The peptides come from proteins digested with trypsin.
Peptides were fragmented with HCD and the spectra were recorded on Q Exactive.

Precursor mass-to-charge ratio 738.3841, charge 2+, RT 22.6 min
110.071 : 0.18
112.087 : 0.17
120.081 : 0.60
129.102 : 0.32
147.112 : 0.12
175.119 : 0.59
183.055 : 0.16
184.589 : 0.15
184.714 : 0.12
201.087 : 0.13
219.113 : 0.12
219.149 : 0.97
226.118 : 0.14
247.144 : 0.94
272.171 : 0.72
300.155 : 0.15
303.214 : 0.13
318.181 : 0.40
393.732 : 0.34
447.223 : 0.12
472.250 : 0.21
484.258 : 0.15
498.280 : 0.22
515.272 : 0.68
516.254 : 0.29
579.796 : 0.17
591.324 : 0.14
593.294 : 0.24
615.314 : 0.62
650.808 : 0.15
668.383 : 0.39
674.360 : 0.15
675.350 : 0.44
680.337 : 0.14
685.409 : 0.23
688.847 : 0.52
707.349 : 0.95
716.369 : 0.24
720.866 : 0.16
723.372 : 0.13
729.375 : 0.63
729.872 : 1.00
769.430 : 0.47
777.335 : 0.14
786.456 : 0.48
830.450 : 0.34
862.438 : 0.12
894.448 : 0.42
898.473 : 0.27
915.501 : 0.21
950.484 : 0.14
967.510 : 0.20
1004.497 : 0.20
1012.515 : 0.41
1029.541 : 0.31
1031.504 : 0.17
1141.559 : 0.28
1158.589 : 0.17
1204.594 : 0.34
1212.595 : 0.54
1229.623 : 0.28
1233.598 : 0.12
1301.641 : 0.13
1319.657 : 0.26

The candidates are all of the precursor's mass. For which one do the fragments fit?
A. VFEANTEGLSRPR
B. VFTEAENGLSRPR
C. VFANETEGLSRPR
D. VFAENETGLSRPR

Final answer: D, VFAENETGLSRPR. Per candidate, the matched b and y ions number 13 for A, 9 for B, 13 for C and 18 for D.

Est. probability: 0.99
Peak labels: immonium R-NH3 = 112.09, immonium F = 120.08, y1+ = 175.12, internal-AE = 201.09, internal-FA = 219.11, a2+ = 219.15, b2+ = 247.14, y2+ = 272.17, b3+ = 318.18, y7++ = 393.73, b4+ = 447.22, y4-NH3+ = 498.28, y9++ = 515.27, y10++ = 579.80, y11++ = 615.31, y6-NH3+ = 668.38, y12-NH3++ = 680.34, y6+ = 685.41, y12++ = 688.85, precursor-H2O++ = 729.38, precursor-NH3++ = 729.87, y7-NH3+ = 769.43, y7+ = 786.46, y8-NH3+ = 898.47, y8+ = 915.50, y9-NH3+ = 1012.52, y9+ = 1029.54, y10-NH3+ = 1141.56, y10+ = 1158.59, b11+ = 1204.59, y11-NH3+ = 1212.60, y11+ = 1229.62, b12+ = 1301.64